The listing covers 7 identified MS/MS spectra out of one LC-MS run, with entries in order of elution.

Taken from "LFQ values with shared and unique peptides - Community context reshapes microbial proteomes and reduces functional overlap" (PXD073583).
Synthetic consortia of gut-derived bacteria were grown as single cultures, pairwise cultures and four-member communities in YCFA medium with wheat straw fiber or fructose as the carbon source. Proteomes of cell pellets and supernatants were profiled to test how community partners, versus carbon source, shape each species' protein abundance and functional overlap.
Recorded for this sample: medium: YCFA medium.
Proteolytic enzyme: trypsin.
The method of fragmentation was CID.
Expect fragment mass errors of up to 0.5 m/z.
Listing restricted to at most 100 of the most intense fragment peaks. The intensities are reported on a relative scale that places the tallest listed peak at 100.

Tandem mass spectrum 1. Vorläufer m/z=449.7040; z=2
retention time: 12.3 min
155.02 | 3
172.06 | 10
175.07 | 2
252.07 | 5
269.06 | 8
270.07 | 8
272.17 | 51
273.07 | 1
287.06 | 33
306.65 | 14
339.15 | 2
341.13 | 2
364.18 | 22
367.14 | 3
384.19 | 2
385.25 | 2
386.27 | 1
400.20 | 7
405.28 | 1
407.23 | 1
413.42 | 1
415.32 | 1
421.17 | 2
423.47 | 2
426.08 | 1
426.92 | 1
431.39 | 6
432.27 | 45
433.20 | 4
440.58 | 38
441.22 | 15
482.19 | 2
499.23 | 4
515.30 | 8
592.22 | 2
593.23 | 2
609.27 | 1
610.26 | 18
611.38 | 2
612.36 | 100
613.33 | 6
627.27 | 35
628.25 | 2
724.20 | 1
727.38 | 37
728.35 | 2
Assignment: GNDPDQPR
Assignment confidence: 0.99
Explained peaks: y(2) 272.17, y(3) 400.20, y(4) 515.30, y(5) 612.36, y(5) 2+ 306.65, y(6) 727.38, y(6) 2+ 364.18, y(7) 2+ 421.17, b(2) 172.06, b(3) 287.06, b(4) 384.19, b(5) 499.23, b(6) 627.27, b(2)-NH3 155.02, b(3)-H2O 269.06, b(3)-NH3 270.07, b(4)-NH3 367.14, b(6)-NH3 610.26, precursor-H2O 2+ 440.58, b(6)-NH3 iso1 611.38, y(5) iso1 613.33, b(6) iso1 628.25, y(6) iso1 728.35

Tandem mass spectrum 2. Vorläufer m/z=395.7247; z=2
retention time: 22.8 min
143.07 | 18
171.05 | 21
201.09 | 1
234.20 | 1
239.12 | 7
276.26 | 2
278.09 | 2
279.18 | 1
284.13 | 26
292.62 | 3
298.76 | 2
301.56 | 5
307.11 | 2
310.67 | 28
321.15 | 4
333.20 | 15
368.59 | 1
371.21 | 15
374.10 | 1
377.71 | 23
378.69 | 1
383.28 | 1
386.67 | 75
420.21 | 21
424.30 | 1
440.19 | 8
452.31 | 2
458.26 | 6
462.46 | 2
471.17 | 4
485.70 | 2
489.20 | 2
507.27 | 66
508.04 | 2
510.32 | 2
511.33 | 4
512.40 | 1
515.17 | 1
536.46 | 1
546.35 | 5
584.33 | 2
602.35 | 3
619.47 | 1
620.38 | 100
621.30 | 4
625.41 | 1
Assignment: GILSSGTR
Assignment confidence: 0.99
Explained peaks: y(3) 333.20, y(4) 420.21, y(5) 507.27, y(6) 620.38, y(6) 2+ 310.67, b(2) 171.05, b(3) 284.13, b(4) 371.21, b(5) 458.26, y(6)-H2O 602.35, b(5)-H2O 440.19, a(2) 143.07, precursor-H2O 2+ 386.67, y(6) iso1 621.30

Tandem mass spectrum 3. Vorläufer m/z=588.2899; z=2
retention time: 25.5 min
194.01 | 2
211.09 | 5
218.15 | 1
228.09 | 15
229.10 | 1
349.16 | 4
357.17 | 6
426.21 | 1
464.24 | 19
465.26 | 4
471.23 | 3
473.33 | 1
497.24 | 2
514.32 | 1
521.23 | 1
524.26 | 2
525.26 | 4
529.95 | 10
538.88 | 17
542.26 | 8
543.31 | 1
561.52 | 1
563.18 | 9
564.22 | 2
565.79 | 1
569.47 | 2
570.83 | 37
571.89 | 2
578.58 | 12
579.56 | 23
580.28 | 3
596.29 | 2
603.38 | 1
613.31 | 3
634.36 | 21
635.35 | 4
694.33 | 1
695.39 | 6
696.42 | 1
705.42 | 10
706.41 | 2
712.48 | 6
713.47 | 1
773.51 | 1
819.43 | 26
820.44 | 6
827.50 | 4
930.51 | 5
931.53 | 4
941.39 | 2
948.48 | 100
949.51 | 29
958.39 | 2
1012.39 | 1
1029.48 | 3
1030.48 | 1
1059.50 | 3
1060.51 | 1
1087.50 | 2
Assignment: VQENAAVDMAK
Assignment confidence: 0.99
Explained peaks: y(2) 218.15, y(3) 349.16, y(4) 464.24, y(5) 563.18, y(6) 634.36, y(7) 705.42, y(8) 819.43, y(9) 948.48, y(10) 2+ 538.88, b(2) 228.09, b(3) 357.17, b(4) 471.23, b(5) 542.26, b(6) 613.31, b(7) 712.48, b(8) 827.50, b(10) 1029.48, y(10)-NH3 1059.50, y(10)-H2O 2+ 529.95, b(2)-NH3 211.09, b(5)-NH3 525.26, b(6)-NH3 596.29, b(7)-NH3 695.39, b(9)-NH3 941.39, precursor-H2O 2+ 579.56, y(4) iso1 465.26, b(5) iso1 543.31, y(5) iso1 564.22, y(6) iso1 635.35, b(7)-NH3 iso1 696.42, y(7) iso1 706.41, b(7) iso1 713.47, y(8) iso1 820.44, y(9) iso1 949.51, b(10) iso1 1030.48, y(10)-NH3 iso1 1060.51

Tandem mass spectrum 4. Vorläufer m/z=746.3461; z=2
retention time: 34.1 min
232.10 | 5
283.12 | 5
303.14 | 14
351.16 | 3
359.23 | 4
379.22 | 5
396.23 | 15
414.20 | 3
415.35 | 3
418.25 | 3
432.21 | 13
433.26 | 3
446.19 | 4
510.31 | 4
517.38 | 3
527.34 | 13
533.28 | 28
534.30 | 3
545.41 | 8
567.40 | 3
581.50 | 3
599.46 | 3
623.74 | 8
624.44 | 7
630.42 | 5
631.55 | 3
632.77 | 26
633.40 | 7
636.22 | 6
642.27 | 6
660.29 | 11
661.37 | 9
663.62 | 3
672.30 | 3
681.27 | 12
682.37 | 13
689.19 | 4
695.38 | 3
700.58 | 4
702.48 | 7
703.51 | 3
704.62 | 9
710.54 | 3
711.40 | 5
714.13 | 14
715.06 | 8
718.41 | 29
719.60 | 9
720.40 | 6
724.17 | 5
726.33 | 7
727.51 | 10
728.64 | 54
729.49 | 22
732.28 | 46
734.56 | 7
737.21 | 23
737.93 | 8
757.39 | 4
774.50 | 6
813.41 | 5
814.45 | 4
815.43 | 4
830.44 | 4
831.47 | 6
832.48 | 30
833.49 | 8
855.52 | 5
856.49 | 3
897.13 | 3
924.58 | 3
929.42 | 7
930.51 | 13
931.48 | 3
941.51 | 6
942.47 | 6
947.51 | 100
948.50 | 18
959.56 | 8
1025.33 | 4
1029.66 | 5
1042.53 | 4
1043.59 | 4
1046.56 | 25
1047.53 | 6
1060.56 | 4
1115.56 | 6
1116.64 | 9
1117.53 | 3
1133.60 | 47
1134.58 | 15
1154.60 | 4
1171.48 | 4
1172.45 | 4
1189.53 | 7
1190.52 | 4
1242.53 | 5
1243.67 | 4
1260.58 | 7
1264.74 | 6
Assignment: GGIMSVDNGQTEAGR
Assignment confidence: 0.99
Explained peaks: y(2) 232.10, y(3) 303.14, y(4) 432.21, y(5) 533.28, y(6) 661.37, y(7) 718.41, y(8) 832.48, y(9) 947.51, y(10) 1046.56, y(11) 1133.60, y(12) 2+ 632.77, b(4) 359.23, b(5) 446.19, b(6) 545.41, b(7) 660.29, b(8) 774.50, b(9) 831.47, b(10) 959.56, b(11) 1060.56, b(12) 1189.53, b(13) 1260.58, y(9)-H2O 929.42, y(9)-NH3 930.51, y(11)-H2O 1115.56, y(11)-NH3 1116.64, b(6)-H2O 527.34, b(7)-H2O 642.27, b(8)-NH3 757.39, b(9)-H2O 813.41, b(10)-H2O 941.51, b(11)-H2O 1042.53, b(12)-H2O 1171.48, b(12)-NH3 1172.45, b(13)-H2O 1242.53, a(5) 418.25, a(6) 517.38, precursor-H2O 2+ 737.21, y(4) iso1 433.26, y(5) iso1 534.30, y(7) iso1 719.60, y(8) iso1 833.49, y(9) iso1 948.50, y(10) iso1 1047.53, y(11)-NH3 iso1 1117.53, y(11) iso1 1134.58, b(12) iso1 1190.52

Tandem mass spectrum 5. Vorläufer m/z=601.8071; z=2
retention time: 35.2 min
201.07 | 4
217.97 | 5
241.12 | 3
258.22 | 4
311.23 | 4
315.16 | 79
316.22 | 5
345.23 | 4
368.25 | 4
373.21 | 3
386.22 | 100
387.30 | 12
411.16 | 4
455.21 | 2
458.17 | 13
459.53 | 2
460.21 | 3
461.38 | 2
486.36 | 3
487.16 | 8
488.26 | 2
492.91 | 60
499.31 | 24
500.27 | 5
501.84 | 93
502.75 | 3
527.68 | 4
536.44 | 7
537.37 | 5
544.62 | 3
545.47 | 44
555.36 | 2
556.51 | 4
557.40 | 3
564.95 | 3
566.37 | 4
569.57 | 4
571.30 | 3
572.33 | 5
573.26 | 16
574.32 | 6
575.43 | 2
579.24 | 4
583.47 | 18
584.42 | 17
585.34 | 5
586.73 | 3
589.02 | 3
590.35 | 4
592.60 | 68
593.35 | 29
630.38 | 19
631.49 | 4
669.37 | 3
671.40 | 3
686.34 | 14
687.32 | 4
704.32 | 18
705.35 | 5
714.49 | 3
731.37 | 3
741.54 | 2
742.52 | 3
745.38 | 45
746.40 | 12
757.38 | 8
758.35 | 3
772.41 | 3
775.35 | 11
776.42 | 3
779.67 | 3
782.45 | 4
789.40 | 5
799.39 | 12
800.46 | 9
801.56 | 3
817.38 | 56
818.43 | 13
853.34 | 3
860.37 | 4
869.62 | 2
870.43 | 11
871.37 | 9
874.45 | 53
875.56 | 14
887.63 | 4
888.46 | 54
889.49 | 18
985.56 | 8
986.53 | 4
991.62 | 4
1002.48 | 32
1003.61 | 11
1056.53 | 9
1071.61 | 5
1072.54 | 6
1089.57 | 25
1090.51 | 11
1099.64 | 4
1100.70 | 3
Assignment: ISQEDMIAPAK
Assignment confidence: 0.99
Explained peaks: y(3) 315.16, y(4) 386.22, y(5) 499.31, y(6) 630.38, y(7) 745.38, y(8) 874.45, y(9) 1002.48, y(9) 2+ 501.84, y(10) 1089.57, y(10) 2+ 545.47, b(4) 458.17, b(5) 573.26, b(6) 704.32, b(7) 817.38, b(8) 888.46, b(9) 985.56, b(10) 1056.53, y(4)-H2O 368.25, y(9)-H2O 2+ 492.91, y(10)-H2O 1071.61, y(10)-NH3 1072.54, b(3)-H2O 311.23, b(6)-H2O 686.34, b(7)-H2O 799.39, b(8)-H2O 870.43, a(7) 789.40, precursor-H2O 2+ 592.60, y(4) iso1 387.30, y(5) iso1 500.27, b(5) iso1 574.32, y(6) iso1 631.49, b(6) iso1 705.35, y(7) iso1 746.40, b(7) iso1 818.43, y(8) iso1 875.56, b(8) iso1 889.49, b(9) iso1 986.53, y(9) iso1 1003.61, y(10) iso1 1090.51

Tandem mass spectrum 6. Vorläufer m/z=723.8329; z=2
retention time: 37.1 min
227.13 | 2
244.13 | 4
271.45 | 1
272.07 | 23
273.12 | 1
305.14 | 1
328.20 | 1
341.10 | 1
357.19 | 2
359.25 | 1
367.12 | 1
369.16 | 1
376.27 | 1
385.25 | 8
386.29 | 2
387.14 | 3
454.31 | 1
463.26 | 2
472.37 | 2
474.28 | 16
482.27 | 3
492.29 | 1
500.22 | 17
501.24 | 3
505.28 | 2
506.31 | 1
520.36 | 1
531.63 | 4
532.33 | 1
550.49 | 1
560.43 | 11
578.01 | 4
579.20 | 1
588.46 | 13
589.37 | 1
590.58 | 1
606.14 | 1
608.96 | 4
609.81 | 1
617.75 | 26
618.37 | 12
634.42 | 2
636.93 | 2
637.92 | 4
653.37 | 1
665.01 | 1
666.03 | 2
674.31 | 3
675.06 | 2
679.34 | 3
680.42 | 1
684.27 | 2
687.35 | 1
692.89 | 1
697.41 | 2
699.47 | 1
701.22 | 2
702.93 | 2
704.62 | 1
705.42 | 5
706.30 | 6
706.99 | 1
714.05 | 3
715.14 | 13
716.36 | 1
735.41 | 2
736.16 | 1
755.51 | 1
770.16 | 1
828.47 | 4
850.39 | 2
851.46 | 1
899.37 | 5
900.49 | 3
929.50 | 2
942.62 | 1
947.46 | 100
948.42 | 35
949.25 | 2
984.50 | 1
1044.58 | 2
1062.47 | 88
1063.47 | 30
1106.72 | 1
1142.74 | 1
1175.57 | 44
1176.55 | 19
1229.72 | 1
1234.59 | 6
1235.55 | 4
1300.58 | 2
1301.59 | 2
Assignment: DGVIDPDTEEAGTK
Assignment confidence: 0.99
Explained peaks: y(6) 634.42, y(7) 735.41, y(8) 850.39, y(9) 947.46, y(9) 2+ 474.28, y(10) 1062.47, y(11) 1175.57, y(11) 2+ 588.46, y(12) 2+ 637.92, b(3) 272.07, b(4) 385.25, b(5) 500.22, y(9)-H2O 929.50, b(5)-H2O 482.27, a(3) 244.13, a(4) 357.19, a(5) 472.37, precursor-H2O 2+ 715.14, b(4) iso1 386.29, b(5) iso1 501.24, y(8) iso1 851.46, y(9) iso1 948.42, y(10) iso1 1063.47, y(11) iso1 1176.55

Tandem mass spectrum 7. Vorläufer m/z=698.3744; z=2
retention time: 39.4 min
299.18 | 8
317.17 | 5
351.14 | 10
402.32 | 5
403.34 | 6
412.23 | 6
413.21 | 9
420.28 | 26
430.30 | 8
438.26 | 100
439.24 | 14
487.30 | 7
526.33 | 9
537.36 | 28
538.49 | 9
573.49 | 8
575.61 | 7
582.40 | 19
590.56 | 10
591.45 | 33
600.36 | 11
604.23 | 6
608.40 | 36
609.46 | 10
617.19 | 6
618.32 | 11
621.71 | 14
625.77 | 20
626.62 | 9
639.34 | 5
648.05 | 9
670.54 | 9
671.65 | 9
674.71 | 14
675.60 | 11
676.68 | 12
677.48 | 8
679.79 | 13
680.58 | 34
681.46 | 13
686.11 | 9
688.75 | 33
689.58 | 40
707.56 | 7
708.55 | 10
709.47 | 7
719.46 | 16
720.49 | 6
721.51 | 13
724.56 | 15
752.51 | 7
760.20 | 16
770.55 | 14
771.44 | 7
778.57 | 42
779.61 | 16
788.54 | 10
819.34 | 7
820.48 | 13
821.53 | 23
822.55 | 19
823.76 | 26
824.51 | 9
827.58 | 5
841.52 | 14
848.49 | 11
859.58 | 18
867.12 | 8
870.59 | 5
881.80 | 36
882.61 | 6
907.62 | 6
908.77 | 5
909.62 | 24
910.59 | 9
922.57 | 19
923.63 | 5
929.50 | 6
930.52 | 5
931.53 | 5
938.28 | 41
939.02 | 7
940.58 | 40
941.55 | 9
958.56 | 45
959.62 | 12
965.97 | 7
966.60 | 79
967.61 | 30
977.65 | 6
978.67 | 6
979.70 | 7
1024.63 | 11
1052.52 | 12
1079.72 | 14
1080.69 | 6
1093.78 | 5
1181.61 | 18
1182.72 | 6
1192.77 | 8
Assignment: GSTAIGMGIAVPHGK
Assignment confidence: 0.99
Explained peaks: y(4) 438.26, y(5) 537.36, y(6) 608.40, y(7) 721.51, y(8) 778.57, y(9) 909.62, y(10) 966.60, y(11) 1079.72, b(4) 317.17, b(5) 430.30, b(6) 487.30, b(7) 618.32, b(9) 788.54, b(10) 859.58, b(11) 958.56, b(13) 1192.77, y(4)-H2O 420.28, b(4)-H2O 299.18, b(5)-H2O 412.23, b(7)-H2O 600.36, b(10)-H2O 841.52, b(11)-H2O 940.58, a(5) 402.32, precursor-H2O 2+ 689.58, y(4) iso1 439.24, y(5) iso1 538.49, y(6) iso1 609.46, y(8) iso1 779.61, y(9) iso1 910.59, b(11)-H2O iso1 941.55, b(11) iso1 959.62, y(10) iso1 967.61, y(11) iso1 1080.69